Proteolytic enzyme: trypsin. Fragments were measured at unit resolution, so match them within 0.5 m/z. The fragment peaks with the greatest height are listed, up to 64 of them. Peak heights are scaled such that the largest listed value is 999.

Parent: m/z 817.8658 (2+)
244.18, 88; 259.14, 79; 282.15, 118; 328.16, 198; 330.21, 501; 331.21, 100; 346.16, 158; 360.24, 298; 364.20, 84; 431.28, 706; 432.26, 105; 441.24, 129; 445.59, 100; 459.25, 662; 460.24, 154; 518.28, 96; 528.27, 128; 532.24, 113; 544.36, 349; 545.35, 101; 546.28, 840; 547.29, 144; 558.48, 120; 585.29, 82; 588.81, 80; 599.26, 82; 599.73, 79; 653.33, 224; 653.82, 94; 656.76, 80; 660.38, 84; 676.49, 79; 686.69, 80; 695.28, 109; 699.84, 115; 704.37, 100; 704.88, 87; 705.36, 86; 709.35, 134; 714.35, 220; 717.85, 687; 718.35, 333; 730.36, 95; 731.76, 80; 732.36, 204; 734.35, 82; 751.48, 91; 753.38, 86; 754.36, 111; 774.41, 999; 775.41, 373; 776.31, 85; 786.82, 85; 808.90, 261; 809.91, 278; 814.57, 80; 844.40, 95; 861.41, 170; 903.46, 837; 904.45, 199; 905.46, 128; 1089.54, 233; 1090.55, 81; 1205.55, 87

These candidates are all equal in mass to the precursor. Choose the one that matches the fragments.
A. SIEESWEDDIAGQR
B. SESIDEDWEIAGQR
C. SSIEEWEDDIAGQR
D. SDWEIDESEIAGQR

SIEESWEDDIAGQR, option A.

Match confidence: 0.99
Ion assignments: y3 = 360.24 | y4 = 431.28 | y5 = 544.36 | y7 = 774.41 | y8 = 903.46 | y9 = 1089.54 | y10++ = 588.81 | y11++ = 653.33 | y12++ = 717.85 | b3 = 330.21 | b4 = 459.25 | b5 = 546.28 | b6 = 732.36 | b7 = 861.41 | b4-H2O = 441.24 | b5-H2O = 528.27 | b6-H2O = 714.35 | a5 = 518.28 | a6 = 704.37 | prec-H2O++ = 808.90 | y4 iso1 = 432.26 | b4 iso1 = 460.24 | y5 iso1 = 545.35 | b5 iso1 = 547.29 | y7 iso1 = 775.41 | y8 iso1 = 904.45 | y9 iso1 = 1090.55